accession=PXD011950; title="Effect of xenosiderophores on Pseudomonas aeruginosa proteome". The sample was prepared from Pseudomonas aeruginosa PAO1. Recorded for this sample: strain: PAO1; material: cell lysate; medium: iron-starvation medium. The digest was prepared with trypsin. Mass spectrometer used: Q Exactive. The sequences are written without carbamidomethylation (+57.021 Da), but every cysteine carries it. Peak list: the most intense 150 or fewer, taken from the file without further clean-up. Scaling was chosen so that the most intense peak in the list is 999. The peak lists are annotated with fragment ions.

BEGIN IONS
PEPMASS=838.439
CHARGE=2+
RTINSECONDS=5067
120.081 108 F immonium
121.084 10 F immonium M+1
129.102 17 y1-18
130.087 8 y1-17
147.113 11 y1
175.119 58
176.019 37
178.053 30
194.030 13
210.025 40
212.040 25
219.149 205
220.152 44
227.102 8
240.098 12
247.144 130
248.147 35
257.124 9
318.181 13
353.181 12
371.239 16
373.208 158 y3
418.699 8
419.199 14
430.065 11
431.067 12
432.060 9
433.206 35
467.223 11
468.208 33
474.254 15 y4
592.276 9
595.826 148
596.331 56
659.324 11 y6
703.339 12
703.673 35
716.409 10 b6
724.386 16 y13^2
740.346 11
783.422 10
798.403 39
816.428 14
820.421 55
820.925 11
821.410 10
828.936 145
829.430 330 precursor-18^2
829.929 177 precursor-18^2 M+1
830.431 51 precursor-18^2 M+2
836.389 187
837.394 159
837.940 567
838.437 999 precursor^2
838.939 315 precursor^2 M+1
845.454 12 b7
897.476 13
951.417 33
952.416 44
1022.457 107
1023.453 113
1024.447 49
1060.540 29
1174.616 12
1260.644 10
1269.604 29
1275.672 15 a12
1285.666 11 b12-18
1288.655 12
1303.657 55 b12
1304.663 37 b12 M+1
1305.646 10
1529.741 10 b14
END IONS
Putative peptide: LDRIFAEATGQTPEK
P(correct): 99%
Modifications: none
Formula: C73H118N20O25
Explained intensity: 46%
Cleavages seen: 7 of 14
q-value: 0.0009
From protein: ATP-dependent Clp protease proteolytic subunit 2 (clpP2, Q9HYR9)
Location: 150-164
Neutral mass: 1674.863 Da